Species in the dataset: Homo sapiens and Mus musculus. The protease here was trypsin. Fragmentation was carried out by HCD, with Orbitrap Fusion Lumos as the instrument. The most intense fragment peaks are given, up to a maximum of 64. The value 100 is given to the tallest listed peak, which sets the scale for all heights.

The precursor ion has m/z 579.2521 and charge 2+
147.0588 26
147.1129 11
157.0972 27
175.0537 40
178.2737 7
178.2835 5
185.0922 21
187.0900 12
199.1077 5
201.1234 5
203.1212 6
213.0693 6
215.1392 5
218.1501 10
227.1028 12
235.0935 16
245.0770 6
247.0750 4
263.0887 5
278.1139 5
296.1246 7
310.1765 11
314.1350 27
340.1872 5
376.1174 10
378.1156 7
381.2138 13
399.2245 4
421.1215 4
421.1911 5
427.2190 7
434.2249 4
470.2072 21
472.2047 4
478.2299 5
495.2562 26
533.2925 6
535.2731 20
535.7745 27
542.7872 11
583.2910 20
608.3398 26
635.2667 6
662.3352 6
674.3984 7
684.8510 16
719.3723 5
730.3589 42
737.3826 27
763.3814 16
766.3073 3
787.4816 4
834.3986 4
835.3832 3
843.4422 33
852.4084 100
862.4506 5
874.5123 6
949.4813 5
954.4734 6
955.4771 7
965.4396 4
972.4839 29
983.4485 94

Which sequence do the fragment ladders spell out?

Precursor (2+) at m/z 579.2521: neutral mass 1156.490 Da.

y ions: C-terminus first, starting mass water plus a proton (19.018):
y1 147.1129: +128.0951 = K
y2 218.1501: +71.0372 = A
y3 381.2138: +163.0637 = Y
y4 495.2562: +114.0424 = N
y5 608.3398: +113.0836 = L/I
y6 737.3826: +129.0428 = E
y7 852.4084: +115.0258 = D
y8 983.4485: +131.0401 = M
Delta (MH+ - last y): 174.05 = a mass that would fit S + S

Take a proton (1.007) as the start and read the b series from the N-terminus:
b? 175.0537: +174.0464 = a mass that would fit S + S
b? 421.1215: +246.0678 = a gap consistent with D + M

Partial sequence: (174.0464 Da)MDELNYAK. Any L could be I.

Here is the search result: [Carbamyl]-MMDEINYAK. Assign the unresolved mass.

174.0464: [Carbamyl]-M, 174.046 by calculation
The whole peptide comes to 1156.489 Da, against 1156.490 measured.

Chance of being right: 0.90
Explained peaks:
mz,ion
147.1129,y1
218.1501,y2
381.2138,y3
495.2562,y4
608.3398,y5
737.3826,y6
852.4084,y7
983.4485,y8
175.0537,b1
421.1215,b3
201.1234,y2-NH3
478.2299,y4-NH3
719.3723,y6-H2O
834.3986,y7-H2O
835.3832,y7-NH3
965.4396,y8-H2O
147.0588,a1
245.0770,int(DE)
247.0750,int(MD)
278.1139,int(NY)
376.1174,int(MDE)
472.2047,int(DEIN)